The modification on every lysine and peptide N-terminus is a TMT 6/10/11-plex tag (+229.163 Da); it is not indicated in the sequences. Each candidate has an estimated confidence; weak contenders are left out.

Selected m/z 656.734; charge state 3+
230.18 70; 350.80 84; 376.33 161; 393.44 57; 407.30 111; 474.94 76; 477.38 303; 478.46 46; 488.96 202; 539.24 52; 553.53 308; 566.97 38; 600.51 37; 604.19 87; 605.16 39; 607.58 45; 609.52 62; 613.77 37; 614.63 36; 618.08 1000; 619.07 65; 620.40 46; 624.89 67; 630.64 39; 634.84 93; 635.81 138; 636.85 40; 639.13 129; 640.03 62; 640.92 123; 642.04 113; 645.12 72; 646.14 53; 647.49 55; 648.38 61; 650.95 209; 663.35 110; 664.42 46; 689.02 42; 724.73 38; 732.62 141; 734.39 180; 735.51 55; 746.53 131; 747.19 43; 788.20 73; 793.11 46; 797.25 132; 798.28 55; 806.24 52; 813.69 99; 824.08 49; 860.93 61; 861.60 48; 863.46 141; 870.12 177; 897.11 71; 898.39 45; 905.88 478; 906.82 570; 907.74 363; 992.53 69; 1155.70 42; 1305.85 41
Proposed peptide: LKIYEEAWTK (0.99)
Modifications: only the fixed ones
Molecular formula: C85[13C]12H153N16[15N]3O23
Intensity explained: 47%
Backbone bonds with an ion: 8 of 9
Protein: N-alpha-acetyltransferase 15, NatA auxiliary subunit (NAA15, Q9BXJ9)
Neutral mass: 1967.180 Da
Order not fixed by the main ion series: L1-K2
Interpreted peaks: {"618.08": "b6++", "553.53": "b5++", "477.38": "y2", "650.95": "precursor-H2O+++", "488.96": "b4++", "734.39": "y4", "376.33": "y1", "863.46": "y5", "797.25": "b9++", "746.53": "b8++", "407.30": "b3++", "663.35": "y3", "813.69": "b3 or y9++", "634.84": "y8++", "350.80": "b2++", "992.53": "y6", "735.51": "y4 isotope", "478.46": "y2 isotope", "664.42": "y3 isotope", "1155.70": "y7", "1305.85": "b7"}

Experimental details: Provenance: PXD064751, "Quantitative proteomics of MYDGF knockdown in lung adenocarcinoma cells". Species: Homo sapiens. The study examines which biological processes MYDGF regulates in lung cells, following its identification as a candidate regulator in EGFR wild-type lung adenocarcinoma. Cells from a normal lung fibroblast line, an EGFR wild-type and an EGFR-mutant adenocarcinoma line were treated with control or MYDGF siRNA and compared by TMT 6-plex proteomics. All six runs are strong cation exchange fractions of one pooled TMT mix. The digest was prepared with trypsin. Instrument: Orbitrap Fusion Lumos; fragmentation: CID. MS2 resolution: low (0.5 m/z tolerance).